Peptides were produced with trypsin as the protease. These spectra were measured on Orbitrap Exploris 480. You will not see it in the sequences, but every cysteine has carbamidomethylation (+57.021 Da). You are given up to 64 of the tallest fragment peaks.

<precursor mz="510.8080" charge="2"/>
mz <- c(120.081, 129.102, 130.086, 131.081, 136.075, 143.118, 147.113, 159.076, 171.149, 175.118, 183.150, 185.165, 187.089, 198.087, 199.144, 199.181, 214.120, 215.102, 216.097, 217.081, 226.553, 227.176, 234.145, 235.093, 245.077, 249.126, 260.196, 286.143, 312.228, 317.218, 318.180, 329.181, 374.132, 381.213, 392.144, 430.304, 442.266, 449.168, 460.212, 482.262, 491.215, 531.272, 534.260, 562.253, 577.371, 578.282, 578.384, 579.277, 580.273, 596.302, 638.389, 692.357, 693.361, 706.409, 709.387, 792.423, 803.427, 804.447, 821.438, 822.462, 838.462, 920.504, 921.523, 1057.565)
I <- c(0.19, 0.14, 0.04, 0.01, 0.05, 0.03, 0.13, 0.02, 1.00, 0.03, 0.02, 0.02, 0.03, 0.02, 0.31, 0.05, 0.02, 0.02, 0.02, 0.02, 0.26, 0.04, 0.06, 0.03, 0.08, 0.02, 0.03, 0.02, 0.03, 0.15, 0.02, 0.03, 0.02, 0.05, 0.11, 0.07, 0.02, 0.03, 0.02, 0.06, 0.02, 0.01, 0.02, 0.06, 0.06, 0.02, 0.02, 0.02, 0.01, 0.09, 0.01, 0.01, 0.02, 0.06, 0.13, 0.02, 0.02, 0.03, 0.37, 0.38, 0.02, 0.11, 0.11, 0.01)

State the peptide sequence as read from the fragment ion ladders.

The precursor at m/z 510.8080 with charge 2+ has a neutral mass of 1019.601 Da.

y series read C-terminus first; origin at water plus a proton (19.018):
y1 147.113: +128.095 = K
y2 234.145: +87.032 = S
y3 381.213: +147.068 = F
y4 482.262: +101.049 = T
y5 596.302: +114.040 = N
y6 709.387: +113.085 = L/I
MH+ minus the last y ion: 311.22 = a gap, not read here

Stepping through the b ions from the N-terminus, beginning from a proton (1.007):
b2 199.144: +198.137 = tentatively V + V
b3 312.228: +113.084 = L/I

That gives (198.137 Da)LLNTFSK; these steps do not settle the rest. L stands for leucine or isoleucine, which have the same mass.

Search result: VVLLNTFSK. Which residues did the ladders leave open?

The gap of 198.137 is VV, calculated 198.137.
The peptide's calculated mass is 1019.602 Da.

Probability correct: 0.99
Annotated peaks: a2 at 171.149 | b2 at 199.144 | immonium F at 120.081 | y1-H2O at 129.102 | y1 at 147.113 | y6 at 709.387 | y5 at 596.302 | y2 at 234.145 | y4 at 482.262 | y3 at 381.213 | int. LL-CO at 199.181 | y1-NH3 at 130.086 | int. LL at 227.176 | b3 at 312.228 | int. LNT at 329.181 | int. LLNT at 442.266 | int. NT at 216.097 | y5-NH3 at 579.277 | int. NT-H2O at 198.087 | y6-NH3 at 692.357